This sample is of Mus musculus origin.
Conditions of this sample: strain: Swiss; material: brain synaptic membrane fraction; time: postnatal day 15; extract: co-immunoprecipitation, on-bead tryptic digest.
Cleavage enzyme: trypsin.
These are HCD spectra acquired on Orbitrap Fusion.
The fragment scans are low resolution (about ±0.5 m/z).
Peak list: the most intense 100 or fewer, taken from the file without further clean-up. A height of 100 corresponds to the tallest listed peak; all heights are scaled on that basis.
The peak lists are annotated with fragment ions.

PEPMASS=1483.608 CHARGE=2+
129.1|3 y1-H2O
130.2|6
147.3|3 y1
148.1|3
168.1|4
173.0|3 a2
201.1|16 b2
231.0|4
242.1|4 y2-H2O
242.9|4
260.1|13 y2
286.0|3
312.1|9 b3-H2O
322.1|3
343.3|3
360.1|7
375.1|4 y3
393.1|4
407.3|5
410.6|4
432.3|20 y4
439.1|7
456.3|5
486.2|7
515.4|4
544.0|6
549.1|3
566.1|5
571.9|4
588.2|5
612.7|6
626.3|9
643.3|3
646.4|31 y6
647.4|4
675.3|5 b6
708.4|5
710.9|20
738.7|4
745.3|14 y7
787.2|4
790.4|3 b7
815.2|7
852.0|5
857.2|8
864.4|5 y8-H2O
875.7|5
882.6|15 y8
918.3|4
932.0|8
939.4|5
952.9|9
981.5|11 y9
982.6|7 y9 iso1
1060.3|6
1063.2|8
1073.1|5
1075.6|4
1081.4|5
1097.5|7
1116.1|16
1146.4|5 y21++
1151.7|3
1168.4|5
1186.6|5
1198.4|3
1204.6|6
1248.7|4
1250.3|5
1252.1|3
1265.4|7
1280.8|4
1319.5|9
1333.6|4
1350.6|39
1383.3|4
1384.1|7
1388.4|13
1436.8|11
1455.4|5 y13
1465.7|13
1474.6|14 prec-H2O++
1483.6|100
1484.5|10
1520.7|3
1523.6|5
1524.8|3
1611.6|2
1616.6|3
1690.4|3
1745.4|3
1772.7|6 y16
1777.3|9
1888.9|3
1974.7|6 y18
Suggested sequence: VTETEDDSDSDSDDDEDDVHVTIGDIK (99%)
Mods: none; Formula: C117H180N30O60; Monoisotopic mass: 2965.1956 Da; From protein: Pre-mRNA 3'-end-processing factor FIP1 (Fip1l1, Q9D824); Protein positions: 77-103